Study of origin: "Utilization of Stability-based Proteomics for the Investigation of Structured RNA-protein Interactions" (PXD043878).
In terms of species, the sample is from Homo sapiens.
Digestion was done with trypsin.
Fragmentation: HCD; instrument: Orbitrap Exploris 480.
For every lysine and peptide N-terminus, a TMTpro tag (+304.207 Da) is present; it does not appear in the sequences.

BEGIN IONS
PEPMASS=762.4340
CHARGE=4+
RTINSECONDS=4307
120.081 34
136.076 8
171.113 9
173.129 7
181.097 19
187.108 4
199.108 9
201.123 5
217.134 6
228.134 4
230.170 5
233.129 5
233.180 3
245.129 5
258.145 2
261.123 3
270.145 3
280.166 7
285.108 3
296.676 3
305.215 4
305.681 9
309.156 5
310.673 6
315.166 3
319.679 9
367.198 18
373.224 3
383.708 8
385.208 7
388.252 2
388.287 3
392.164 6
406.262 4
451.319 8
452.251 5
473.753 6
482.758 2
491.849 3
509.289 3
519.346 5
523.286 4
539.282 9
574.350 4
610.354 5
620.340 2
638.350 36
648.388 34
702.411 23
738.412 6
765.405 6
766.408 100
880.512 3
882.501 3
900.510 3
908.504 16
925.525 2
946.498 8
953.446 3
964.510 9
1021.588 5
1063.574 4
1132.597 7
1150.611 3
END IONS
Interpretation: TLEPYILPFM[+15.9949]FYNDVKK (99%)
PTMs: oxidation on M10
Molecular formula: C127[13C]21H227N23[15N]6O36S
Calculated mass: 3045.7071 Da
Protein match: Structural maintenance of chromosomes flexible hinge domain-containing protein 1 (SMCHD1, A6NHR9)
Protein positions: 1603-1619
Organism: Homo sapiens
Neutral mass: 3045.707 Da
What each peak is:
- y1 +K, 451.319
- y3 2+ +VK, 491.849
- y10 3+, 638.350
- b1 +T, 406.262
- b2 +L, 519.346
- b3 +E, 648.388
- b5 +PY, 908.504
- b6 +I, 1021.588
- a5, 880.512
- int(PFM[+15.9949]), 392.164
- F immonium, 120.081
- Y immonium, 136.076
- tag ion, 305.215